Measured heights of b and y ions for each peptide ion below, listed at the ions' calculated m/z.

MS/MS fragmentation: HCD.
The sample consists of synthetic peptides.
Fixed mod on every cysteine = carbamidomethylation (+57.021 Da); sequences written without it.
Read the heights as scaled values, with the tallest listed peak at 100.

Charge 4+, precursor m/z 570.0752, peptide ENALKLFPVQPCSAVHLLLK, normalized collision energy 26
<peaks>
147.113;4 (y1)
244.093;2 (b2)
260.197;3 (y2)
315.130;1 (b3)
373.281;2 (y3)
379.886;12 (y10+++)
440.784;2 (y8++)
457.261;5 (b8++)
486.365;1 (y4)
487.946;17 (y13+++)
506.795;2 (b9++)
520.800;5 (y9++)
536.969;2 (y14+++)
569.326;100 (y10++)
570.824;16 (b10++)
617.362;2 (y16+++)
623.424;4 (y5)
633.355;7 (y11++)
655.057;2 (y17+++)
669.393;2 (b6)
678.736;4 (y18+++)
682.890;3 (y12++)
722.492;2 (y6)
731.416;15 (y13++)
816.461;6 (b7)
880.561;6 (y8)
1012.583;5 (b9)
1040.592;2 (y9)
1137.645;7 (y10)
1140.641;1 (b10)
</peaks>

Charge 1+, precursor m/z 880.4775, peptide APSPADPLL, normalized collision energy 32
<peaks>
169.097;20 (b2)
245.186;7 (y2)
256.129;29 (b3)
342.239;62 (y3)
353.182;20 (b4)
424.219;13 (b5)
457.266;18 (y4)
539.246;100 (b6)
625.356;61 (y6)
636.299;1 (b7)
712.388;7 (y7)
749.383;14 (b8)
809.440;11 (y8)
</peaks>

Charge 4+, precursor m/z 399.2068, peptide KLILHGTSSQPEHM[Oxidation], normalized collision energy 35
<peaks>
166.053;26 (y1)
242.186;9 (b2)
265.107;55 (y4++)
303.112;85 (y2)
303.210;10 (b5++)
331.721;13 (b6++)
355.270;9 (b3)
382.245;25 (b7++)
425.761;24 (b8++)
432.155;17 (y3)
468.354;8 (b4)
469.277;23 (b9++)
529.208;100 (y4)
605.413;12 (b5)
662.435;3 (b6)
763.482;4 (b7)
850.515;2 (b8)
</peaks>

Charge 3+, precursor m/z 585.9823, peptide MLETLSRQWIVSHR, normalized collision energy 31
<peaks>
175.119;6 (y1)
245.132;13 (b2)
374.174;3 (b3)
399.210;4 (y3)
475.222;1 (b4)
498.278;11 (y4)
541.304;2 (y8++)
573.292;1 (b9++)
584.820;13 (y9++)
611.362;5 (y5)
641.362;14 (y10++)
691.886;39 (y11++)
756.408;100 (y12++)
797.442;2 (y6)
812.950;31 (y13++)
925.500;2 (y7)
959.498;3 (b8)
1145.577;1 (b9)
</peaks>

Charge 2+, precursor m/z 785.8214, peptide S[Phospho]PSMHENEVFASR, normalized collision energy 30
<peaks>
175.119;6 (y1)
262.151;4 (y2)
265.058;5 (b2)
333.188;5 (y3)
352.090;3 (b3)
480.257;14 (y4)
544.760;41 (y9++)
579.325;10 (y5)
610.280;39 (y10++)
620.190;3 (b5)
653.796;35 (y11++)
702.322;100 (y12++)
708.367;9 (y6)
822.410;21 (y7)
951.453;36 (y8)
1088.512;33 (y9)
1219.552;16 (y10)
1306.584;4 (y11)
</peaks>